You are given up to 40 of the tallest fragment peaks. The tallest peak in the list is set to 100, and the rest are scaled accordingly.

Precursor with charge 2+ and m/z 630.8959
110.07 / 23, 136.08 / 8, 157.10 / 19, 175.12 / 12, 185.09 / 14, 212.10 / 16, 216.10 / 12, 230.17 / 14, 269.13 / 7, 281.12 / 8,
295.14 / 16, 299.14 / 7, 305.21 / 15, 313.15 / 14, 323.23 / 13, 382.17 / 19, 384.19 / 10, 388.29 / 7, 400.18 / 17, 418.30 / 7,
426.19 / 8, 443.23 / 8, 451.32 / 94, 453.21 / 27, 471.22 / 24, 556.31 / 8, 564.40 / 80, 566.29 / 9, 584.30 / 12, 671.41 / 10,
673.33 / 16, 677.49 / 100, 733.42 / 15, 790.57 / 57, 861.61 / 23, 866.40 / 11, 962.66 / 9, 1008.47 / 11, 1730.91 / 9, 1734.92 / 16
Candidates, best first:
  SPNTAILIK(+304.21): confident, 99%
Chemical formula: C51[13C]7H102N12[15N]2O16
Intensity explained: 77%
Cleavages seen: 7 of 8
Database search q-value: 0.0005
Neutral mass: 1259.777 Da
Residues the ladder does not order: S1-P2
Explained peaks: 157.10 (a(2)); 185.09 (b(2)); 212.10 (internal PN); 216.10 (internal NT); 281.12 (b(3)-H2O); 295.14 (internal PNT-H2O); 299.14 (b(3)); 305.21 (cleaved tag); 313.15 (internal PNT); 382.17 (b(4)-H2O); 384.19 (internal PNTA); 400.18 (b(4)); 443.23 (a(5)); 451.32 (y(1)); 453.21 (b(5)-H2O); 471.22 (b(5)); 556.31 (a(6)); 564.40 (y(2)); 566.29 (b(6)-H2O); 584.30 (b(6)); 677.49 (y(3)); 790.57 (y(4)); 861.61 (y(5)); 962.66 (y(6))

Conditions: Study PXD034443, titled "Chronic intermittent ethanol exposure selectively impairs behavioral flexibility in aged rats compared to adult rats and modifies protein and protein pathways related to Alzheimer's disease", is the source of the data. Derived from Rattus norvegicus. Conditions of this sample: material: hippocampus; time: young adult (8 weeks old at start); tmt mix: ethanol gavage and water gavage rats; fraction: 2. Protein cleavage by trypsin. Recorded on Q Exactive HF.